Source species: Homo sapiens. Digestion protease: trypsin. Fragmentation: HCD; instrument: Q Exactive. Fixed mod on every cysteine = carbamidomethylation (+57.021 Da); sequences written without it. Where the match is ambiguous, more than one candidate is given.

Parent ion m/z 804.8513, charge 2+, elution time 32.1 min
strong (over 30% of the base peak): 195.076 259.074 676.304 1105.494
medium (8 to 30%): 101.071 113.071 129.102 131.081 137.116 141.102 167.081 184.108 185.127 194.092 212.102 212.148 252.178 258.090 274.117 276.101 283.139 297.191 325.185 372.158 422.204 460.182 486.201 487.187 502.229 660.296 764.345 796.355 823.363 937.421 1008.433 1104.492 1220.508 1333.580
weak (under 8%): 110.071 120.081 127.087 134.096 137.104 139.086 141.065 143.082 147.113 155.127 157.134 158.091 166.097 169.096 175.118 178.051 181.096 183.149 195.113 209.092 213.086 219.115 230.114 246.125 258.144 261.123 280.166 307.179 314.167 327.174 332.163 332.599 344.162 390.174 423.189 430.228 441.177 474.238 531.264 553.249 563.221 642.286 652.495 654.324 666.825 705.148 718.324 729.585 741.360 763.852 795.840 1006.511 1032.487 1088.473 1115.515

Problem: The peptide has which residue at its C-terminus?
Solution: R (arginine).

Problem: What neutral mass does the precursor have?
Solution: The value is 1607.688 Da, the product of (m/z − 1.00728) and 2.

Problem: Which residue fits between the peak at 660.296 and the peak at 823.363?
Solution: The spacing comes out at 163.067. That corresponds to tyrosine (Y), residue mass 163.063.

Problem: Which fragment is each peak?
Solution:
1105.494 → y10
259.074 → b2-NH3
101.071 → a1
486.201 → b4-H2O
185.127 → y1
660.296 → y6
276.101 → b2
823.363 → y7
937.421 → y8
487.187 → b4-NH3
212.102 → b2-CH4SO
372.158 → b3-NH3
1008.433 → y9
283.139 → int PAN
502.229 → y4
258.090 → b2-H2O
1333.580 → y12
1220.508 → y11
325.185 → b3-CH4SO
796.355 → prec-NH3 2+
141.102 → int PA-CO
553.249 → y10 2+
213.086 → int DP
261.123 → int M[Oxidation]L
169.096 → int PA
795.840 → prec-H2O 2+
1088.473 → y10-NH3
642.286 → y6-H2O
314.167 → y2

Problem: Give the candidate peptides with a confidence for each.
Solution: QM[Oxidation]LDPANYGTGMER[Label:13C(6)15N(4)]
Conf.: 99%

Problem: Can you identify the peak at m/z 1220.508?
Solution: At m/z 1220.508: y11, corresponding to the last 11 residues (DPANYGTGMER), charge 1+.

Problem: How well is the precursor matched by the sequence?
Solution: The expected m/z is 804.8546, making the error -4.2 ppm.

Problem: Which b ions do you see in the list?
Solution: b2.

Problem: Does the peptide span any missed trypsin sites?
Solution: No.